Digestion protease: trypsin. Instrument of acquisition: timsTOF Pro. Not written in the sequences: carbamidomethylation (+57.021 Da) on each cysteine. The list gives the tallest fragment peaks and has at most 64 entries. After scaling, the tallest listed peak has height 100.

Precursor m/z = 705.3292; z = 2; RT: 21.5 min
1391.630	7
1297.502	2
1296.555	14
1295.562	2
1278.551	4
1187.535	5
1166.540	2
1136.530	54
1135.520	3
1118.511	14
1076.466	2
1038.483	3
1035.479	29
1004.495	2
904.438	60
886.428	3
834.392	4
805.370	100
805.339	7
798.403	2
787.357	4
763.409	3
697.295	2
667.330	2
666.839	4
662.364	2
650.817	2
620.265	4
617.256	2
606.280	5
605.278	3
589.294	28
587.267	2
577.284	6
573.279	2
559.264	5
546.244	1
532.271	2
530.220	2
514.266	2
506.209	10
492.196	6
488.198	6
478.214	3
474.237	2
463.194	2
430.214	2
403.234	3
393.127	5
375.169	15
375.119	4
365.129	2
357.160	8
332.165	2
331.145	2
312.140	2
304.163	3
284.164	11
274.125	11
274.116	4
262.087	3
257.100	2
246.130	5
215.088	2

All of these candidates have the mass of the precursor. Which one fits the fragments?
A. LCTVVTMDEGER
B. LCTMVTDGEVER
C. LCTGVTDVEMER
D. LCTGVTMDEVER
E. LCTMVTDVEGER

B, i.e. LCTMVTDGEVER. Matched fragment ions of the b and y series: 7 for A, 13 for B, 6 for C, 8 for D and 11 for E.

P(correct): 0.99
Explained peaks:
- 246.130: a2
- 262.087: int(CT)
- 274.125: b2
- 304.163: y2
- 332.165: int(TMV)
- 357.160: b3-H2O
- 375.119: int(CTM-H2O)
- 375.169: b3
- 393.127: int(CTM)
- 403.234: y3
- 478.214: a4
- 488.198: b4-H2O
- 492.196: int(CTMV)
- 506.209: b4
- 514.266: y4-H2O
- 532.271: y4
- 577.284: a5
- 587.267: b5-H2O
- 589.294: y5
- 605.278: b5
- 787.357: y7-H2O
- 805.370: y7
- 886.428: y8-H2O
- 904.438: y8
- 1035.479: y9
- 1118.511: y10-H2O
- 1136.530: y10
- 1278.551: y11-H2O
- 1296.555: y11